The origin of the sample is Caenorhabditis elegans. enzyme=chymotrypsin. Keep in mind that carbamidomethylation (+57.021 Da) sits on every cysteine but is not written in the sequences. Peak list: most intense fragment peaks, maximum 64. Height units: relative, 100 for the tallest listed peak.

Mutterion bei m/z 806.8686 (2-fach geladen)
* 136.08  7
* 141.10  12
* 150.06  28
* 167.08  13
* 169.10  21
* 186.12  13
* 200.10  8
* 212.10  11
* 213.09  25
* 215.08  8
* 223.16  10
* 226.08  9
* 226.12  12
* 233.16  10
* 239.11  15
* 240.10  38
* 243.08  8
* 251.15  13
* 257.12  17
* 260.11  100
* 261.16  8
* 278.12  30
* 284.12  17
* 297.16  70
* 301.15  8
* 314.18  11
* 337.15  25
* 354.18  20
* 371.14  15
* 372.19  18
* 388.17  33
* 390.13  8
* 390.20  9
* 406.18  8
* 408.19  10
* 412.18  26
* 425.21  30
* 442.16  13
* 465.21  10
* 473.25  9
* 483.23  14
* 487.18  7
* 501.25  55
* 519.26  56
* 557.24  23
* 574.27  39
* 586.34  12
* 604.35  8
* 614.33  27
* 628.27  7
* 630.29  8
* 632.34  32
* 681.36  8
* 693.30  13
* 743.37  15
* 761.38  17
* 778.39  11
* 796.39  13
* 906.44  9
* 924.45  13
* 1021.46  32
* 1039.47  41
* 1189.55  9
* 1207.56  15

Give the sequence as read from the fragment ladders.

Since the precursor at m/z 806.8686 has charge 2+, its neutral mass is 1611.723 Da.

The y series goes from the C-terminus, and its starting value is water plus a proton (19.018):
y1 150.06: +131.04 = M
y2 278.12: +128.06 = Q
y3 406.18: +128.06 = Q
y5 574.27: +168.09 = tentatively A + P, order unknown
End of the y ladder to MH+: 1038.46 = a gap, not read here

In the b series, reading runs from the N-terminus and begins at a proton (1.007):
b? 372.19: +371.18 = a gap, not read here
b? 519.26: +147.07 = F
b? 632.34: +113.08 = L/I
b? 761.38: +129.04 = E
b? 924.45: +163.07 = Y
b? 1039.47: +115.02 = D
b? 1207.56: +168.09 = tentatively A + P, order unknown
Remaining mass between the last b ion and MH+ - H2O: 387.16 = a gap, not read here

From these steps alone: <gap 371.18>FLEYD<gap 168.09>QQM. L stands for leucine or isoleucine, which have the same mass.

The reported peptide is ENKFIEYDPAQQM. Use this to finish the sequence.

The gap of 371.18 is ENK, calculated 371.180.
The gap of 168.09 is PA, calculated 168.090.
Its calculated mass is 1611.724 Da, and the precursor gives 1611.723.

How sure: 99%
Marked peaks: {"150.06": "y1", "278.12": "y2", "406.18": "y3", "574.27": "y5", "372.19": "b3", "519.26": "b4", "632.34": "b5", "761.38": "b6", "924.45": "b7", "1039.47": "b8", "1207.56": "b10", "260.11": "y2-H2O", "388.17": "y3-H2O", "557.24": "y5-NH3", "226.08": "b2-H2O", "354.18": "b3-H2O", "501.25": "b4-H2O", "614.33": "b5-H2O", "743.37": "b6-H2O", "906.44": "b7-H2O", "1021.46": "b8-H2O", "1189.55": "b10-H2O", "604.35": "a5", "141.10": "internal-PA-CO", "169.10": "internal-PA", "200.10": "internal-AQ", "213.09": "internal-DP", "233.16": "internal-FI-CO", "257.12": "internal-QQ", "261.16": "internal-FI", "284.12": "internal-DPA", "297.16": "internal-PAQ", "390.20": "internal-FIE", "412.18": "internal-DPAQ", "425.21": "internal-PAQQ", "136.08": "Imm-Y"}